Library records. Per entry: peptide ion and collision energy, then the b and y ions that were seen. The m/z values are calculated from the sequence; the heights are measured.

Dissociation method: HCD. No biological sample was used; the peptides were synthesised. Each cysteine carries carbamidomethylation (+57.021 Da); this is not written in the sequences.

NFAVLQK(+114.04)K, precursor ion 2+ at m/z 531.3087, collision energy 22
147.113	6.0 <y1>
262.119	66.0 <b2>
333.156	57.0 <b3>
389.251	9.0 <y2>
400.753	6.0 <y6^2+>
432.224	34.0 <b4>
474.287	28.0 <y7^2+>
517.309	26.0 <y3>
545.308	5.0 <b5>
630.393	73.0 <y4>
673.367	3.0 <b6>
729.462	61.0 <y5>
800.499	100.0 <y6>
915.505	5.0 <b7>
947.567	4.0 <y7>

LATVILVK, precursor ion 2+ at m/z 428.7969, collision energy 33
147.113	58.0 <y1>
185.128	94.0 <b2>
246.181	82.0 <y2>
286.176	14.0 <b3>
286.213	2.0 <y5^2+>
359.265	89.0 <y3>
385.245	56.0 <b4>
472.349	83.0 <y4>
498.329	23.0 <b5>
571.418	32.0 <y5>
672.465	100.0 <y6>
743.503	63.0 <y7>

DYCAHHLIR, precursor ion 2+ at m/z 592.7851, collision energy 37
175.119	55.0 <y1>
269.677	10.0 <y4^2+>
279.098	17.0 <b2>
288.203	22.0 <y2>
338.206	31.0 <y5^2+>
373.725	9.0 <y6^2+>
401.287	39.0 <y3>
439.128	16.0 <b3>
453.740	22.0 <y7^2+>
510.165	3.0 <b4>
535.272	11.0 <y8^2+>
538.346	100.0 <y4>
647.224	11.0 <b5>
675.405	66.0 <y5>
746.442	60.0 <y6>
784.283	11.0 <b6>
897.367	6.0 <b7>
906.473	49.0 <y7>
1010.451	1.0 <b8>

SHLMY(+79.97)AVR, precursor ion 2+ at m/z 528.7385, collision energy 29
175.119	13.0 <y1>
225.098	83.0 <b2>
338.182	23.0 <b3>
345.224	2.0 <y3>
469.223	2.0 <b4>
485.222	22.0 <y7^2+>
588.254	11.0 <y4>
719.295	52.0 <y5>
783.290	2.0 <b6>
832.379	100.0 <y6>
882.358	2.0 <b7>

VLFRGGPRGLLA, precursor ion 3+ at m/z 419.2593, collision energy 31
203.139	8.0 <y2>
213.160	7.0 <b2>
442.267	12.0 <b8^2+>
448.775	3.0 <y9^2+>
470.777	40.0 <b9^2+>
516.329	1.0 <b4>
522.309	100.0 <y10^2+>
527.319	64.0 <b10^2+>
578.851	96.0 <y11^2+>
583.861	16.0 <b11^2+>
626.398	2.0 <y6>
630.372	2.0 <b6>
683.420	1.0 <y7>
740.441	12.0 <y8>
940.548	1.0 <b9>
1053.632	2.0 <b10>

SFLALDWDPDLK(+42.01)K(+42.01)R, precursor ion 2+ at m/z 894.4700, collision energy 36
175.119	7.0 <y1>
235.108	36.0 <b2>
345.224	4.0 <y2>
348.192	28.0 <b3>
419.229	8.0 <b4>
515.330	4.0 <y3>
628.414	27.0 <y4>
743.441	3.0 <y5>
840.494	100.0 <y6>
955.521	10.0 <y7>
1141.600	14.0 <y8>
1256.627	14.0 <y9>
1369.711	8.0 <y10>
1440.748	5.0 <y11>

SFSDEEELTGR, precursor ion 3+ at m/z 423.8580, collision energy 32
167.098	3.1 <y3^2+>
175.119	48.4 <y1>
232.140	53.1 <y2>
235.108	85.9 <b2>
322.140	9.4 <b3>
333.188	100.0 <y3>
437.167	12.5 <b4>
446.272	90.6 <y4>
566.209	10.9 <b5>
575.315	57.8 <y5>
704.357	21.9 <y6>
833.400	7.8 <y7>

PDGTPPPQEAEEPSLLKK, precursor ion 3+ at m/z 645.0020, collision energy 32
147.113	7.0 <y1>
213.087	16.0 <b2>
270.108	14.0 <b3>
275.208	10.0 <y2>
343.234	6.0 <y6^2+>
371.156	28.0 <b4>
388.292	8.0 <y3>
407.755	2.0 <y7^2+>
468.209	37.0 <b5>
507.795	3.0 <y9^2+>
565.262	18.0 <b6>
662.314	3.0 <b7>
684.872	20.0 <y12^2+>
685.461	44.0 <y6>
733.398	50.0 <y13^2+>
781.925	100.0 <y14^2+>
790.373	8.0 <b8>
814.503	13.0 <y7>
919.416	6.0 <b9>
943.546	24.0 <y8>
990.453	3.0 <b10>
1014.583	25.0 <y9>
1119.495	2.0 <b11>
1143.626	28.0 <y10>
1271.684	6.0 <y11>
1368.737	14.0 <y12>
1465.790	6.0 <y13>

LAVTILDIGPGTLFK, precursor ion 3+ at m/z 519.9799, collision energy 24
147.113	5.0 <y1>
185.128	32.0 <b2>
284.197	8.0 <b3>
294.181	5.0 <y2>
331.697	50.0 <y6^2+>
360.208	19.0 <y7^2+>
385.245	13.0 <b4>
498.329	30.0 <b5>
611.413	12.0 <b6>
662.387	73.0 <y6>
719.409	67.0 <y7>
726.440	100.0 <b7>
832.493	4.0 <y8>
947.520	9.0 <y9>
1060.604	4.0 <y10>

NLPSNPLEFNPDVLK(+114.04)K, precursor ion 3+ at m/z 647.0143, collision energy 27
147.113	3.0 <y1>
228.134	19.0 <b2>
325.187	2.0 <b3>
389.251	5.0 <y2>
407.245	16.0 <y6^2+>
464.267	2.0 <y7^2+>
502.335	6.0 <y3>
526.262	3.0 <b5>
537.801	1.0 <y8^2+>
601.403	5.0 <y4>
623.315	1.0 <b6>
707.390	11.0 <y11^2+>
716.430	3.0 <y5>
736.399	1.0 <b7>
764.412	6.0 <y12^2+>
807.928	2.0 <y13^2+>
813.483	31.0 <y6>
856.454	100.0 <y14^2+>
865.441	3.0 <b8>
927.526	8.0 <y7>
1012.510	1.0 <b9>
1074.594	9.0 <y8>
1203.637	5.0 <y9>
1413.774	7.0 <y11>

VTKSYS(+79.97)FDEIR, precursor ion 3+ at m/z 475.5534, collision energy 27
175.119	33.0 <y1>
201.123	33.0 <b2>
288.203	52.0 <y2>
417.246	63.0 <y3>
532.273	94.0 <y4>
612.768	46.0 <y9^2+>
663.292	100.0 <y10^2+>
679.341	25.0 <y5>
1096.435	32.0 <y8>

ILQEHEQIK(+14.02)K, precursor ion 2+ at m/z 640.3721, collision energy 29
147.113	5.0 <y1>
227.175	22.0 <b2>
289.223	19.0 <y2>
355.234	14.0 <b3>
402.307	5.0 <y3>
463.259	6.0 <y7^2+>
527.288	71.0 <y8^2+>
530.366	7.0 <y4>
567.319	6.0 <b9^2+>
583.830	100.0 <y9^2+>
621.336	5.0 <b5>
659.409	18.0 <y5>
750.378	6.0 <b6>
796.468	50.0 <y6>
878.437	22.0 <b7>
925.510	56.0 <y7>
991.521	31.0 <b8>
1053.569	48.0 <y8>

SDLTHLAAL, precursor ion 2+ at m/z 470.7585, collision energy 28
132.102	100.0 <y1>
203.066	36.0 <b2>
203.139	55.0 <y2>
316.150	6.0 <b3>
334.174	4.0 <b6^2+>
369.693	11.0 <b7^2+>
405.211	6.0 <b8^2+>
524.319	9.0 <y5>
554.257	21.0 <b5>
625.367	20.0 <y6>
667.341	38.0 <b6>
738.378	77.0 <b7>
809.415	75.0 <b8>
853.478	7.0 <y8>